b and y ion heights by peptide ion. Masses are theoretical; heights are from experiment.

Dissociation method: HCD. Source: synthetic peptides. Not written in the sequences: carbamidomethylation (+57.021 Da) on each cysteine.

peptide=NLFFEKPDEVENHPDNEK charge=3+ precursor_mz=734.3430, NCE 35
147.113 = 3137 (y1)
228.134 = 5288 (b2)
276.155 = 718 (y2)
375.203 = 2988 (b3)
390.198 = 1521 (y3)
505.225 = 1461 (y4)
602.278 = 9999 (y5)
711.810 = 3357 (y12(2+))
775.858 = 1516 (y13(2+))
913.913 = 1053 (y15(2+))
982.422 = 1385 (y8)
987.447 = 1151 (y16(2+))
1422.613 = 2622 (y12)

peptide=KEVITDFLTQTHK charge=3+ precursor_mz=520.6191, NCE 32
147.113 = 2915 (y1)
258.145 = 446 (b2)
284.172 = 1520 (y2)
307.666 = 1476 (y5(2+))
357.213 = 964 (b3)
364.208 = 1113 (y6(2+))
385.219 = 1584 (y3)
437.743 = 1038 (y7(2+))
470.297 = 1649 (b4)
495.256 = 1090 (y8(2+))
513.278 = 1898 (y4)
545.780 = 678 (y9(2+))
571.345 = 846 (b5)
602.322 = 902 (y10(2+))
614.326 = 9999 (y5)
686.372 = 5592 (b6)
707.372 = 515 (b12(2+))
716.378 = 581 (y12(2+))
727.410 = 2736 (y6)
833.440 = 3385 (b7)
874.478 = 673 (y7)
989.505 = 600 (y8)
1090.553 = 970 (y9)

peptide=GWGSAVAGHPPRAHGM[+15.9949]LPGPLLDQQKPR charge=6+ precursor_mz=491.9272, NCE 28
175.119 = 1091 (y1)
244.108 = 9931 (b2)
272.172 = 4834 (y2)
301.130 = 571 (b3)
328.696 = 696 (y5(2+))
365.549 = 4609 (y9(3+))
386.209 = 2583 (y6(2+))
400.267 = 2047 (y3)
416.907 = 2440 (y11(3+))
442.751 = 4492 (y7(2+))
459.199 = 377 (b5)
480.241 = 575 (b15(3+))
499.293 = 3764 (y8(2+))
528.325 = 2106 (y4)
529.253 = 407 (b16(3+))
547.819 = 8544 (y9(2+))
568.307 = 456 (y15(3+))
576.330 = 6074 (y10(2+))
599.298 = 894 (b18(3+))
618.306 = 668 (b19(3+))
624.857 = 9999 (y11(2+))
656.384 = 3745 (y5)
681.399 = 539 (y12(2+))
691.347 = 432 (b14(2+))
708.721 = 6352 (y19(3+))
771.411 = 6796 (y6)
773.415 = 1869 (y21(3+))
793.376 = 412 (b16(2+))
849.918 = 521 (b17(2+))
884.495 = 3991 (y7)
997.579 = 885 (y8)
1094.632 = 502 (y9)
1151.653 = 763 (y10)
1248.706 = 619 (y11)